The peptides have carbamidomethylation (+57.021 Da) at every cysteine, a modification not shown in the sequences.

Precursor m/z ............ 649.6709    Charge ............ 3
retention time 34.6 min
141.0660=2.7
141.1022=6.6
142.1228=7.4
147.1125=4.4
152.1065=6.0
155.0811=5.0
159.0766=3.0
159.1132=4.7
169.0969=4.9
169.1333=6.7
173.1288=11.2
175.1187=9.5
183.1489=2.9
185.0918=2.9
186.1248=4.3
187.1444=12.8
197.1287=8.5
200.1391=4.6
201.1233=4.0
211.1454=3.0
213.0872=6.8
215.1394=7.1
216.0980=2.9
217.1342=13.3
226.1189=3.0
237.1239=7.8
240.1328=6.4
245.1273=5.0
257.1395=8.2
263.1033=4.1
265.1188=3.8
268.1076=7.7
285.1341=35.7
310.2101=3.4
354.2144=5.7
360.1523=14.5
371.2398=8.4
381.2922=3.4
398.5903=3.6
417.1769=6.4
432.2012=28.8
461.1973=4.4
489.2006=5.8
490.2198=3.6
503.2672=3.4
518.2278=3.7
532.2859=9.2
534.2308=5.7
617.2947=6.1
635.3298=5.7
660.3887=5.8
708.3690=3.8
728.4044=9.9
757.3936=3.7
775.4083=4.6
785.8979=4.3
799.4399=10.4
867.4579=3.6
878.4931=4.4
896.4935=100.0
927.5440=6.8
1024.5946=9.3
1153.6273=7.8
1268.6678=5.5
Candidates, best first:
* LTYGPFDEKPAGATQPVR (confidence 99%)
Modified residues: none
Chemical formula: C88H135N23O27
Monoisotopic mass: 1945.9898 Da
Matched intensity: 55%
Backbone bonds with an ion: 10 of 17
From protein: Dolichyl-diphosphooligosaccharide--protein glycosyltransferase subunit 1 (MMYC01_204573, A0A175W5F8)
Protein positions: 213-230
Protein's organism: Madurella mycetomatis
Neutral mass: 1945.991 Da
Labelled peaks:
141.1022: int PA-CO
155.0811: int GP
169.0969: int PA
175.1187: y(1)+
186.1248: y(3)++
187.1444: a(2)+
197.1287: b(2)-H2O+
215.1394: b(2)+
217.1342: int PF-CO
226.1189: int QP
237.1239: int TY-CO
245.1273: int PF
263.1033: int FD
265.1188: int TY
354.2144: y(3)-NH3+
371.2398: y(3)+
417.1769: int GPFD
489.2006: int PFDE
532.2859: b(5)+
617.2947: int PFDEK
708.3690: y(13)++
728.4044: y(7)+
799.4399: y(8)+
878.4931: y(9)-H2O+
896.4935: y(9)+
1024.5946: y(10)+
1153.6273: y(11)+
1268.6678: y(12)+

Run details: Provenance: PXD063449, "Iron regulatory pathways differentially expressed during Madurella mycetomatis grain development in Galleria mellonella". The biological source of the sample is Madurella mycetomatis. Experimental condition: strain: MM55; material: mycelia; treatment: iron limitation; time: 7 days; medium: iron-deplete yeast nitrogen base with glucose and glutamine, pH 6.5; extract: SDS lysate, FASP tryptic digest. The protein sample was treated with trypsin for digestion. The fragmentation method was HCD, and the measurements were made on Q Exactive.